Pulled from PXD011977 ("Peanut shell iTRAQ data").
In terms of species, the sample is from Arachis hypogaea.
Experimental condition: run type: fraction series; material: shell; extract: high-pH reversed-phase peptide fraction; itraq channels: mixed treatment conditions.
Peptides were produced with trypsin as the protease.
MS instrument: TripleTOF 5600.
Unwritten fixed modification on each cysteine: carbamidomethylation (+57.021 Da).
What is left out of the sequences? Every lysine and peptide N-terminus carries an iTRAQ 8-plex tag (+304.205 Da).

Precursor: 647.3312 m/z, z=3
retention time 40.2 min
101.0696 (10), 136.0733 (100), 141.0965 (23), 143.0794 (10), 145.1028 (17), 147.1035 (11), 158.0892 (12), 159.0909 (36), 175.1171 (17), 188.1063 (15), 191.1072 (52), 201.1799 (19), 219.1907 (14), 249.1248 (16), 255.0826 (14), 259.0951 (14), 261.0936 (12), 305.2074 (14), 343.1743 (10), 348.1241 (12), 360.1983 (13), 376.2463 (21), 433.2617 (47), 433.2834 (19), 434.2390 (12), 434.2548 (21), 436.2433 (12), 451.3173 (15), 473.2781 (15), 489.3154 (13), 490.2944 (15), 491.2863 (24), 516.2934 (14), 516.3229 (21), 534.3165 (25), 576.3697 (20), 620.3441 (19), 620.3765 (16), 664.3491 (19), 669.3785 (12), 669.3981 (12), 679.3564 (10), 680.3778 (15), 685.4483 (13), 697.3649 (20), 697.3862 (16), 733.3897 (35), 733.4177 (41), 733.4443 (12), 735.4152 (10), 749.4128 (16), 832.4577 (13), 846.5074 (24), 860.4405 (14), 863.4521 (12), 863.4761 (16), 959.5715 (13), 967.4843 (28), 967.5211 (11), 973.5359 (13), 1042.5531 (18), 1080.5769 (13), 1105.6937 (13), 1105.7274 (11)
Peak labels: y1 175.1171; y3 360.1983; y4 473.2781; y5 620.3441; y8 967.4843; b2 534.3165; b3 697.3862; b4 860.4405; b5 973.5359; y3-NH3 343.1743; b6-H2O 1042.5531; a3 669.3785; Imm-Q 101.0696; Imm-Y 136.0733
Peptide: QTYYLSMEFLQGR (99%)
Mods: only the fixed ones
Chemical formula: C81[13C]7H134N21[15N]O25S
Theoretical neutral mass: 1938.9816 Da
Error: -5.1 ppm
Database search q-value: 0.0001
Measured neutral mass: 1938.972 Da
Stretches of unproven order: Q1-T2, S6-E8, Q11-G12